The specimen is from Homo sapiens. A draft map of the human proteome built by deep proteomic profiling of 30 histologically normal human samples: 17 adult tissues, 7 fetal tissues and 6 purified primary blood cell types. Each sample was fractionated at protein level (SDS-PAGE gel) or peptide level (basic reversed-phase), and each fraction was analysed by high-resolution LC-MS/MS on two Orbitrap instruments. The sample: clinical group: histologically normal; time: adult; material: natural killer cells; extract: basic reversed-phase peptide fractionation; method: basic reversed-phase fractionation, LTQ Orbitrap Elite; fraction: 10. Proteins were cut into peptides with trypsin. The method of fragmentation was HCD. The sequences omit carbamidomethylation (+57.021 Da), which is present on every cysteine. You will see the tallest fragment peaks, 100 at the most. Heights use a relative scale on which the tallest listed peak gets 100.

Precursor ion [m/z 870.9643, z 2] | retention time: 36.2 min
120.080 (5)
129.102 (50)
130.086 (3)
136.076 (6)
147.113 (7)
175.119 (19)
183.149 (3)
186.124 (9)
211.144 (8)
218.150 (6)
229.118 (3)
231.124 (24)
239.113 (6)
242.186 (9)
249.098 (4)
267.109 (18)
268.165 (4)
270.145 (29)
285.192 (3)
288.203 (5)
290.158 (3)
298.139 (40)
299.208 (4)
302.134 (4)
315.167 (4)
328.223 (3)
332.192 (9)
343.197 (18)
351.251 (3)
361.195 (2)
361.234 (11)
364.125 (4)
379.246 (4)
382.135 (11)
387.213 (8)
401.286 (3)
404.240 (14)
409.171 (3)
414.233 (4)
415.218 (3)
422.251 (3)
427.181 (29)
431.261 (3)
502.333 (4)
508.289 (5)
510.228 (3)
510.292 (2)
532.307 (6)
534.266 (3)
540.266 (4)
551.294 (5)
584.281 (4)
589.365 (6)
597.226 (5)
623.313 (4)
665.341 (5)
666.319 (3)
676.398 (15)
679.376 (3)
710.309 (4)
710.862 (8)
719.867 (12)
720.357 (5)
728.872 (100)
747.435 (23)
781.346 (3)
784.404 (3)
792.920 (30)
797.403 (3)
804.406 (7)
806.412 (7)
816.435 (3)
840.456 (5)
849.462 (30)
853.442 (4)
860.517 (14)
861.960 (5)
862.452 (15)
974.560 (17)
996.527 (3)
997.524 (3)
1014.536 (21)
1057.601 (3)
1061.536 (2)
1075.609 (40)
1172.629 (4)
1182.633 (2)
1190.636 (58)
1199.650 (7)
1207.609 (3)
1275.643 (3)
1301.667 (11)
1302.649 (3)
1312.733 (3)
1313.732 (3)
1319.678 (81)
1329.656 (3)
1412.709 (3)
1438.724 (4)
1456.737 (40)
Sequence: [+43.0058]-LKHEDTNLASSTLLR
Estimated probability: 75%
Could also be: [+43.0058]-LKHEDTNLASSTIIR, probability 20%
Precursor neutral mass: 1739.914 Da
Peak identities (top candidate):
a1: 129.102
y1: 175.119
internal HE-28: 239.113
internal HE-18: 249.098
internal HE: 267.109
b2-17: 268.165
b2: 285.192
y2: 288.203
internal TLL: 328.223
internal HED-18: 364.125
internal HED: 382.135
y3: 401.286
b3-18: 404.240
b3: 422.251
y4: 502.333
internal KHED: 510.228
b4-17: 534.266
b4: 551.294
y5: 589.365
b5: 666.319
y6: 676.398
y13-18(2+): 719.867
y13-17(2+): 720.357
y13(2+): 728.872
y7: 747.435
y14-17(2+): 784.404
y14(2+): 792.920
y8: 860.517
precursor-18(2+): 861.960
precursor-17(2+): 862.452
y9: 974.560
y10-18: 1057.601
y10: 1075.609
y11-18: 1172.629
y11: 1190.636
y12-18: 1301.667
y12-17: 1302.649
y12: 1319.678
y13-18: 1438.724
y13: 1456.737